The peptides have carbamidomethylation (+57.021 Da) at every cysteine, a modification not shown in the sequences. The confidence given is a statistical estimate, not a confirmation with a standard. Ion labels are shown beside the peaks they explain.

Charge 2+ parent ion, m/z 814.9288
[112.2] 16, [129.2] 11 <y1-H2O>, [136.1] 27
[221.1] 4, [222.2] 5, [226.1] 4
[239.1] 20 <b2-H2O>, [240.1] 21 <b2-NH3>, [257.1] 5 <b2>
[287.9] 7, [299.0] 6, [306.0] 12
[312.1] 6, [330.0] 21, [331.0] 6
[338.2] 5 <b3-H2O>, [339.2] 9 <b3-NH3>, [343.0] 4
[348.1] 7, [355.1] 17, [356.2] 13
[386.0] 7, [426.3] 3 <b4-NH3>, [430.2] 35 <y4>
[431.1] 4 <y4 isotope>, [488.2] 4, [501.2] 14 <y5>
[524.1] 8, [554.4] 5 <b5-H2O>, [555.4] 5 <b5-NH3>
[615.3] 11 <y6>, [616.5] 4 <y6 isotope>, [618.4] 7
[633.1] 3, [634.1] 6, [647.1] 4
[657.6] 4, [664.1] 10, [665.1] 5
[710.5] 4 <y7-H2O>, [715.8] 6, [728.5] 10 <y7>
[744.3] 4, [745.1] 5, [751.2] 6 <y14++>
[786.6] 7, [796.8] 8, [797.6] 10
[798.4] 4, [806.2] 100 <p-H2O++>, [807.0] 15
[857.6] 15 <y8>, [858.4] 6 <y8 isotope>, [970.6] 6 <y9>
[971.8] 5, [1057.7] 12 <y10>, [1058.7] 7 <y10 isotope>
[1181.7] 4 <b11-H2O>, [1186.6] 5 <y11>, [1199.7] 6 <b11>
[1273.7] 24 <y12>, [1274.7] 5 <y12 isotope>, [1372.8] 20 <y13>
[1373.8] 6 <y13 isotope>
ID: QKVSESIEINAPADK
Match probability: 99%
Chemical formula: C69H117N19O26 | Bonds covered: 11 of 14 | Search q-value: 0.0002 | Observed mass: 1627.843 Da

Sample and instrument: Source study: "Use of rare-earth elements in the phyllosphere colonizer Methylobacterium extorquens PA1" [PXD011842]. Taxonomy: Methylorubrum extorquens PA1. Digestion was done with trypsin. Spectra from Orbitrap Fusion, fragmentation method HCD. Fragment tolerance: 0.5 m/z.